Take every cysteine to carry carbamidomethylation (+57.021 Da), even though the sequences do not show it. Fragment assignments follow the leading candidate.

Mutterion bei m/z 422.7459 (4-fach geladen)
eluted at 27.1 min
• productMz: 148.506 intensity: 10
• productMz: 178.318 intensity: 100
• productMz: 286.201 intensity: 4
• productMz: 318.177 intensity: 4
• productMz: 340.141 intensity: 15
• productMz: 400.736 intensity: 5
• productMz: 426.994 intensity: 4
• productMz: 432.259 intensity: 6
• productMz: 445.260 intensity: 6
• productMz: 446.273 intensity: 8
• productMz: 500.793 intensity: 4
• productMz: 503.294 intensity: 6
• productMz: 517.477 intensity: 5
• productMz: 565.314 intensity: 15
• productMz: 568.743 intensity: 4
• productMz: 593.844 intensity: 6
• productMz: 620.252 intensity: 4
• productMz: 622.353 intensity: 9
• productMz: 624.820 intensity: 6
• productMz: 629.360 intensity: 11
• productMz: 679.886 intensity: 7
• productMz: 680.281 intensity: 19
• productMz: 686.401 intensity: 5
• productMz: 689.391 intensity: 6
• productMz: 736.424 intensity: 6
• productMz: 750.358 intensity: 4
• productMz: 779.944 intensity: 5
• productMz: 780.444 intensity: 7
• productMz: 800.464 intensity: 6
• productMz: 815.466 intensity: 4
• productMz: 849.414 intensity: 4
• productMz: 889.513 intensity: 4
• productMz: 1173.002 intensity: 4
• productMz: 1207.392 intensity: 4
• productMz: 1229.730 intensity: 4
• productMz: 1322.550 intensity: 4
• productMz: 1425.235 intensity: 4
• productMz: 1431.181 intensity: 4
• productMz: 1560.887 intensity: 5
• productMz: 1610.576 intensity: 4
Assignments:
| m/z | ion |
|---|---|
| 432.259 | z4 |
| 689.391 | z6 |
| 889.513 | z8 |
| 445.260 | z8^2 |
| 593.844 | z11^2 |
| 622.353 | z12^2 |
| 686.401 | z13^2 |
| 318.177 | c3 |
| 446.273 | c4 |
| 503.294 | c5 |
| 800.464 | c8 |
| 400.736 | c8^2 |
| 500.793 | c10^2 |
| 565.314 | c11^2 |
| 629.360 | c12^2 |
| 679.886 | c13^2 |
| 736.424 | c14^2 |
| 779.944 | c15^2 |
| 780.444 | c15^2+i |
What it could be:
1) VSNKGLPSSIEKTISK (confidence 0.99)
Modified residues: none
Chemical formula: C73H130N20O25
Theoretical neutral mass: 1686.9516 Da
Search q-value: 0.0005
Protein: Immunoglobulin heavy constant gamma 4 (IGHG4, P01861)
Residues: 203-218
Precursor neutral mass: 1686.954 Da
Order taken from the database: V1-N3, L6-S8, S9-I10

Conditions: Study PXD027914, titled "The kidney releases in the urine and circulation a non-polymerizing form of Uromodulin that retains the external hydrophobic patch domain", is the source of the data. The sample was sourced from Homo sapiens. Sample details: method: Orbitrap Fusion Lumos, trypsin digest, EThcD. The sample was digested using trypsin. Ions fragmented via EThcD.